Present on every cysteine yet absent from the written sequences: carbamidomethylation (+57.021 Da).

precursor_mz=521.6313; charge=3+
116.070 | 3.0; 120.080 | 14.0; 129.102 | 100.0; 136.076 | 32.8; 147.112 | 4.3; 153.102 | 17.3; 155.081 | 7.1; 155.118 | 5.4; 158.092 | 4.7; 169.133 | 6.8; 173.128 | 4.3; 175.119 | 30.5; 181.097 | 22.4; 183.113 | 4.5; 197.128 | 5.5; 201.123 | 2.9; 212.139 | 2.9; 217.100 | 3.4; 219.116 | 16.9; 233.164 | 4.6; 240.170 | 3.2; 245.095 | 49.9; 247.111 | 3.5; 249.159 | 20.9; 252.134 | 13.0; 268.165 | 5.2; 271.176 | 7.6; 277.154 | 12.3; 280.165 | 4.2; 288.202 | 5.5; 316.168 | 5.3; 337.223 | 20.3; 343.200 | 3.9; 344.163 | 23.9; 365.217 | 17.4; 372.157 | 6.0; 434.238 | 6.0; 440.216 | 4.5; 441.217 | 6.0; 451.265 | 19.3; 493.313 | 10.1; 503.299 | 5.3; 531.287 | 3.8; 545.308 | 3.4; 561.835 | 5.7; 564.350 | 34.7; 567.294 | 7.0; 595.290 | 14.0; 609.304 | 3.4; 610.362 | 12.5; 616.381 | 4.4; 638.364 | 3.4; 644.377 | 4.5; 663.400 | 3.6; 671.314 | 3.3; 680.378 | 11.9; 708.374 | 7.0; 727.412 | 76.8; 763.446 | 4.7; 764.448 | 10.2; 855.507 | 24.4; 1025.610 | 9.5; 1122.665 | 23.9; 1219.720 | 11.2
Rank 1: PM(+15.99)VPPGIKYLYLR
Match confidence: 99%
Close rivals: none found
Modifications: oxidation on M2; Error: +1.9 ppm; Backbone bonds with an ion: 11 of 12; From protein: Lumican (LUM, P51884); Location: 62-74; Neutral mass: 1561.872 Da; Residues whose order the peaks leave open: P1-M2
Fragment ions: y5 (727.412) | b2 (245.095) | y4 (564.350) | immonium Y (136.076) | y1 (175.119) | y6 (855.507) | b3 (344.163) | y9 (1122.665) | b2-CH4SO (181.097) | int. YL-CO (249.159) | y3 (451.265) | int. PPGI (365.217) | int. M(+15.99)V-CO (219.116) | b6 (595.290) | int. PPG (252.134) | y10++ (610.362) | int. YL (277.154) | a7 (680.378) | y10 (1219.720) | int. PPGIK (493.313) | y8 (1025.610) | y2-NH3 (271.176) | int. PG (155.081) | a6 (567.294) | b7 (708.374) | int. VP-CO (169.133) | b4 (441.217) | y3-NH3 (434.238) | y9++ (561.835) | int. VP (197.128) | y2 (288.202) | a3 (316.168) | int. PGI (268.165) | y1-NH3 (158.092) | b7-CH4SO (644.377) | int. YLY (440.216) | b3-CH4SO (280.165) | int. M(+15.99)V (247.111) | a2 (217.100)

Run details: The sample analysed here came from Homo sapiens. Sample details: clinical group: histologically normal; time: adult; material: rectum; extract: basic reversed-phase peptide fractionation; method: basic reversed-phase fractionation, LTQ Orbitrap Elite; fraction: 03. How were the ions fragmented? By HCD.